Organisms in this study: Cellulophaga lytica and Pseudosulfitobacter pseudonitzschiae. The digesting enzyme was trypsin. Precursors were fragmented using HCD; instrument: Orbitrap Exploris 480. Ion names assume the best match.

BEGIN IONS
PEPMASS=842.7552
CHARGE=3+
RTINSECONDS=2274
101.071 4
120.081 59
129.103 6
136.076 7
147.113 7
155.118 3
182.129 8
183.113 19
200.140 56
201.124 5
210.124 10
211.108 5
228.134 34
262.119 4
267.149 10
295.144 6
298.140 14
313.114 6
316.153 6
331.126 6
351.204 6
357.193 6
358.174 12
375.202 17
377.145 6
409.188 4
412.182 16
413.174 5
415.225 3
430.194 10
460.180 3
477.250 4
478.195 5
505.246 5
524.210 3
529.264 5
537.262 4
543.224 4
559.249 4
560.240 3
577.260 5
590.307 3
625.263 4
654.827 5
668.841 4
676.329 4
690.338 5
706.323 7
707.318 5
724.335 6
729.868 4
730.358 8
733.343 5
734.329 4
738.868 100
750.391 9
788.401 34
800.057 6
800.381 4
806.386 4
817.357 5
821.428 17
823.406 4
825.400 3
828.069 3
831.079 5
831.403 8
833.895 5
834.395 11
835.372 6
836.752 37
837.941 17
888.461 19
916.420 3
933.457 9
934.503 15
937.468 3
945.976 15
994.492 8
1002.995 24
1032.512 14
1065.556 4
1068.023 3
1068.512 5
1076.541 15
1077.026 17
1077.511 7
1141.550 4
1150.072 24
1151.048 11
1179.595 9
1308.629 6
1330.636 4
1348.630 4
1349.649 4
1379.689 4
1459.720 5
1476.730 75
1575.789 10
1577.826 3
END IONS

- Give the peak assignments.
  y14++ 738.868, y14 1476.730, F immonium 120.081, a2 200.140, precursor-H2O+++ 836.752, y15++ 788.401, b2 228.134, y19++ 1002.995, y21++ 1150.072, internal TV-H2O 183.113, y17++ 888.461, b3 375.202, y16++ 837.941, y8 821.428, internal PAEN 412.182, y20++ 1076.541, y9 934.503, y18++ 945.976, internal PAE 298.140, b9-H2O 1032.512, b3-NH3 358.174, internal FF-CO 267.149, internal NDTV 430.194, y15 1575.789, b2-H2O 210.124, y11 1179.595, b8-H2O 933.457, y7 750.391, y19-NH3++ 994.492, y14-NH3++ 730.358, y1 147.113, internal DTV 316.153, y12 1308.629, y3 351.204, b3-H2O 357.193, internal FF 295.144, y1-H2O 129.103, internal NDT 331.126, internal FND 377.145, b7-NH3 835.372, internal NDT-H2O 313.114, y14-NH3 1459.720, b4-NH3 505.246, y12++ 654.827, b6-H2O 733.343, b2-NH3 211.108, internal FNDT 478.195, internal TV 201.124, y13++ 690.338, a1 101.071, y10 1065.556, internal FFN 409.188, y14-H2O++ 729.868, y6-NH3 676.329, y13 1379.689, internal PAENM 543.224, b12-NH3 1330.636, y21-NH3++ 1141.550, internal FN 262.119, y5 537.262, y20-NH3++ 1068.023, y18-NH3++ 937.468, y11++ 590.307

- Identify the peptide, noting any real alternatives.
  QVFFNDTVVPAENMLAGRGEGFK, probability 99%

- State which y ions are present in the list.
  y1, y3, y5, y7, y8, y9, y10, y11, y12, y13, y14, y15, y16, y17, y18, y19, y20 and y21.

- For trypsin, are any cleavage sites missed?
  The missed-cleavage count is 1, with no cut after R18.

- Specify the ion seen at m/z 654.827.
  Ion: y12++. m/z: 654.827. Corresponds to the last 12 residues (ENMLAGRGEGFK), charge 2+.